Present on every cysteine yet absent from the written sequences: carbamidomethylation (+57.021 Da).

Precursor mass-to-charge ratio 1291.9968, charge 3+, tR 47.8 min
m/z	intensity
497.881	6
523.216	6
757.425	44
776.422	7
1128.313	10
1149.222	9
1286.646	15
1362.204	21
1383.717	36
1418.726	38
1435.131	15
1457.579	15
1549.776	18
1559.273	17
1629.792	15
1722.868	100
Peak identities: 757.43 y(7) | 1286.65 y(12) | 1383.72 y(13) +P | 1362.20 y(27)^2+ | 1418.73 y(28)^2+ +L | 1549.78 y(30)^2+ +FD | 776.42 b(7) | 1559.27 b(30)^2+
Candidate sequences:
#1 (pyro)-QFGIPHLFDLPIRPTLSASGDSGTPEVVSDPLSDVAR [0.60]
#2 other [0.40]

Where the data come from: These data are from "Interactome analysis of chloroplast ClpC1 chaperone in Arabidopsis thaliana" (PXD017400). The specimen is from Arabidopsis thaliana. Sample conditions: material: rosette leaf, StrepTactin affinity eluate. The sample was digested using trypsin. For these measurements the instrument was Q Exactive.